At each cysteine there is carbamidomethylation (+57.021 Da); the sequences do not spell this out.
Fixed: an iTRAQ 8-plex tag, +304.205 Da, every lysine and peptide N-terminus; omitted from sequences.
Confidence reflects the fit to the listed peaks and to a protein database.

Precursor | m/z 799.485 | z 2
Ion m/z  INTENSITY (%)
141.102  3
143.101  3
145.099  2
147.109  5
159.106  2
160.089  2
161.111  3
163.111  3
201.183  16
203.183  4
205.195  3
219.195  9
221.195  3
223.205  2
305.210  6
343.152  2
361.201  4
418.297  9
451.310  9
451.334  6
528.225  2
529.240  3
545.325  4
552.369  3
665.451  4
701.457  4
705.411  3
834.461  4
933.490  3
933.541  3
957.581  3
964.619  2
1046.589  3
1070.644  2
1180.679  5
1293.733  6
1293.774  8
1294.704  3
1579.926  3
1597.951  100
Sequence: LSEAEVLTK
Est. probability: 0.90
Formula: C57[13C]14H124N16[15N]2O22 | Explained intensity: 11% | Bond coverage: 5 of 8 | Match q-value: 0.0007 | From protein: protein disulfide-isomerase (Ahy_A07g037335, A0A444Y916) | Position in protein: 71-79 | Species: Arachis hypogaea | Observed mass: 1596.955 Da | Stretches of unproven order: S2-A4, T8-K9
Peak assignments: b1 at 418.30; y2 at 552.37; y3 at 665.45; b4 at 705.41; b5 at 834.46; b7 at 1046.59; y8 at 1180.68

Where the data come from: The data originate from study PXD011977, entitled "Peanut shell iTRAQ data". The sample was obtained from Arachis hypogaea. Recorded for this sample: run type: fraction series; material: shell; extract: high-pH reversed-phase peptide fraction; itraq channels: mixed treatment conditions. Proteolysis: trypsin. The peptides were measured on TripleTOF 5600.